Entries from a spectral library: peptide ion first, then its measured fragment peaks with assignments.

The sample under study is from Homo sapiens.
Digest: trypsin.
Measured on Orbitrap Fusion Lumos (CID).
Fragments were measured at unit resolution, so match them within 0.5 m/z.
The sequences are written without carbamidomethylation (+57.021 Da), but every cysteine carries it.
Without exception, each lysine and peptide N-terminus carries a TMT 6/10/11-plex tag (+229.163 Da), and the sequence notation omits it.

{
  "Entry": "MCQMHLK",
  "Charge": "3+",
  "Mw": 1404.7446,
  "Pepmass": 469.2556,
  "mass": [230.18,313.92,376.28,377.29,379.62,417.16,418.17,419.15,437.35,439.17,445.54,446.25,448.33,450.86,451.96,459.59,460.69,463.83,481.28,489.46,490.43,501.99,516.12,520.33,521.34,522.28,525.41,567.18,613.12,619.12,625.09,625.83,626.50,627.49,647.37,649.35,650.39,780.39,781.41,782.38],
  "h": [8,49,100,41,9,8,10,9,9,15,84,9,11,7,8,90,47,43,7,99,52,13,25,9,18,13,7,24,12,17,33,7,49,25,7,31,25,44,48,7],
  "annotation": ["","y3++","y1","","y4++","","","","","","","","","","","b5++","","","","y2","","","b6++","","b2","","","","","","","","y3","y3 iso1","","b3","","b4","",""]
}
Confidence: 99%

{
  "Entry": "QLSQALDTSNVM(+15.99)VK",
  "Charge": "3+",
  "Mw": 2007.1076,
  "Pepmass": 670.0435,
  "mass": [361.27,376.24,379.25,435.91,461.83,475.36,512.37,534.84,543.83,561.07,569.45,578.35,622.43,623.33,626.44,635.31,637.53,642.97,648.78,652.33,658.35,661.22,684.97,686.44,694.02,721.45,738.90,757.50,758.30,758.95,767.54,808.23,817.06,835.55,870.58,985.66,994.59,1086.66,1173.77,1287.68],
  "h": [7,45,4,5,7,30,5,4,19,5,8,16,55,5,6,6,6,19,14,8,41,4,8,5,100,12,4,8,4,27,29,13,25,8,15,9,4,8,4,4],
  "annotation": ["y4++","y1","b5++","","y6++","y2","y7++","b8-H2O++","b8++","","","b9-H2O++","y3","y3 iso1","y9++","b10-H2O++","","","","","","","b11-H2O++","b4","b11++","y4","","b5","","","b12++","b13-H2O++","b13++ or y13-H2O++","y5","b6","b7","","b8","b9","b10"]
}
Confidence: 99%

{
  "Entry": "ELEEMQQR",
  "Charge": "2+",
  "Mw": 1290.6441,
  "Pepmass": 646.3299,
  "mass": [230.18,286.14,331.27,359.17,380.22,397.17,447.73,469.65,472.32,562.33,573.42,587.09,591.87,601.40,602.56,610.64,616.19,622.53,625.34,628.06,629.35,634.66,637.64,691.39,702.43,730.44,817.39,820.45,861.53,933.53,961.54,989.57,1062.57,1116.54,1117.65,1133.64,1134.62,1135.61,1136.58,1137.59],
  "h": [12,7,10,30,8,5,5,6,18,62,7,60,13,57,6,7,6,44,11,31,7,5,47,45,9,100,6,22,48,50,5,43,19,6,28,35,38,20,30,21],
  "annotation": ["","y2-NH3","a1","b1","","","","","b2","y4","a3","","","b3","b3 iso1","","","","","","","","precursor-H2O++","y5","a4","b4","","y6","b5","y7","a6","b6","","","b7","","","","",""]
}
Confidence: 99%

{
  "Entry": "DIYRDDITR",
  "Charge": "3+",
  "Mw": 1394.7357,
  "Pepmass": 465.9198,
  "mass": [175.11,276.10,345.20,352.26,376.29,389.31,398.21,420.69,423.78,430.32,440.17,444.53,445.61,446.65,447.97,450.38,451.29,453.94,454.99,455.81,457.01,458.25,459.96,489.32,504.25,504.88,526.34,529.43,560.82,579.88,584.12,589.33,597.38,601.39,602.39,611.39,619.41,620.50,621.42,630.38],
  "h": [10,5,30,4,5,46,23,14,8,9,6,7,8,26,12,8,17,26,7,8,46,17,26,6,100,6,66,12,15,15,8,14,6,5,20,22,33,24,18,18],
  "annotation": ["y1","y2","b1","","","y3 or b4++","","","","a2","","","","b5++","","","","","","","","","precursor-H2O+++","","y4 or b6++","","y8++","","b7++","","","","","y5-H2O","","b8++","y5","","",""]
}
Confidence: 99%